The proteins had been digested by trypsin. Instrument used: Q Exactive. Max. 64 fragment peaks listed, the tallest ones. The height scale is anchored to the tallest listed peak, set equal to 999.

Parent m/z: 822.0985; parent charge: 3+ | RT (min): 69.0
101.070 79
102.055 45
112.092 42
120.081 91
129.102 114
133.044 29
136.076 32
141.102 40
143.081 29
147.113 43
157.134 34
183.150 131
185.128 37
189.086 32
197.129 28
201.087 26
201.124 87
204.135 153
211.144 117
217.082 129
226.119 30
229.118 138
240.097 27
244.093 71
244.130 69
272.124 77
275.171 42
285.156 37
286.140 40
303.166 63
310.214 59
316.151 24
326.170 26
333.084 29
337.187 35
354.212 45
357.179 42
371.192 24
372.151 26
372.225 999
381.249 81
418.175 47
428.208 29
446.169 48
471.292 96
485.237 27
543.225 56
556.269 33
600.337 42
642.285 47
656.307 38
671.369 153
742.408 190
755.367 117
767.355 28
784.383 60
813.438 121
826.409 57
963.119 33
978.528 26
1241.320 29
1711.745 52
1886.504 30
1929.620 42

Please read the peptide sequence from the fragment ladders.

The precursor m/z of 822.0985 at charge 3+ translates to a neutral mass of 2463.274 Da.

Reading the y ions from the C-terminus, with water plus a proton (19.018) as the start:
y1 147.113: +128.095 = K
y2 204.135: +57.022 = G
y3 275.171: +71.036 = A
y4 372.225: +97.054 = P
y5 471.292: +99.067 = V
y6 600.337: +129.045 = E
y7 671.369: +71.032 = A
y8 742.408: +71.039 = A
y9 813.438: +71.030 = A
MH+ exceeds the last y ion by 1650.84, corresponding to a gap, not read here

b ladder from the N-terminus, baseline proton = 1.007:
b2 229.118: +228.111 = a gap that could be D + L/I, or E + V, or M + P
b3 286.140: +57.022 = G
b4 446.169: +160.029 = C(+57.02)
b5 543.225: +97.056 = P
b6 656.307: +113.082 = L/I
b7 755.367: +99.060 = V
b8 826.409: +71.042 = A

Joining the ladders at b 826.409 and y 813.438: 825.44 = a gap, not read here

So far the sequence reads [228.111 Da]GC(+57.02)PLVA[825.44 Da]AAAEVPAGK, with masses in place of the unread parts. I and L are not distinguished.

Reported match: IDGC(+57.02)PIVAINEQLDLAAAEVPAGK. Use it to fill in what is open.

228.111 = ID (calculated 228.111)
825.44 = INEQLDL (calculated 825.423)
The peptide's calculated mass is 2463.268 Da.

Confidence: secure, 99%
Explained peaks: immonium Q 101.070 | immonium E 102.055 | y1-H2O 129.102 | immonium C(cam) 133.044 | AA internal 143.081 | y1 147.113 | AI-CO internal 157.134 | PI-CO internal 183.150 | AI internal 185.128 | VP internal 197.129 | AE internal 201.087 | a2 201.124 | y2 204.135 | PI internal 211.144 | PAG internal 226.119 | b2 229.118 | NE internal 244.093 | AAE internal 272.124 | y3 275.171 | b3 286.140 | PIV internal 310.214 | EVP internal 326.170 | DGC(+57.02) internal 333.084 | y4-H2O 354.212 | INE internal 357.179 | EQL internal 371.192 | NEQ internal 372.151 | y4 372.225 | PIVA internal 381.249 | a4 418.175 | b4 446.169 | y5 471.292 | INEQ internal 485.237 | b5 543.225 | y6 600.337 | b6 656.307 | y7 671.369 | y8 742.408 | b7 755.367 | y9 813.438 | b8 826.409